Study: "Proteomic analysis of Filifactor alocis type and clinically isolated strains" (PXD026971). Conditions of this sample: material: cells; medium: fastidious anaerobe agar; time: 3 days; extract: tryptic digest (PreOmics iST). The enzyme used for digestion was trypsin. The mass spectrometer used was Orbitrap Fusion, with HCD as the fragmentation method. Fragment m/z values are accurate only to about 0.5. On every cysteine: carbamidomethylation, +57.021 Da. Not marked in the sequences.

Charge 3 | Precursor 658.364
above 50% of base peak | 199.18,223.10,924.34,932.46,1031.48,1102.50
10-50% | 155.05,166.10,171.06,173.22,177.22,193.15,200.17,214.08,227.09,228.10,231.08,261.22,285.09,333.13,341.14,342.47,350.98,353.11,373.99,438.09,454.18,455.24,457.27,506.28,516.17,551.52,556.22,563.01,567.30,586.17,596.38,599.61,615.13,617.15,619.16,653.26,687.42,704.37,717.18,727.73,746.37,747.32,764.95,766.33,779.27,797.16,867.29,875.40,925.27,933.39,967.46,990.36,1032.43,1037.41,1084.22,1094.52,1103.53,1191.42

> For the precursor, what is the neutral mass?
The neutral mass is 1972.070 Da, from (m/z − 1.00728) × 3.

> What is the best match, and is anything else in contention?
LINLINTPGLGYSENLNK [0.99]

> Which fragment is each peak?
a2 = 199.18 | y8 = 924.34 | y6 = 704.37 | b3 = 341.14 | b2 = 227.09 | b4 = 454.18 | y11++ = 596.38 | y7 = 867.29 | y9 = 1037.41 | b5 = 567.30 | y11 = 1191.42 | y8 isotope = 925.27 | y2 = 261.22 | y10 = 1094.52 | y5 = 617.15

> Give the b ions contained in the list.
b2, b3, b4 and b5.

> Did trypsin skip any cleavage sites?
No missed sites.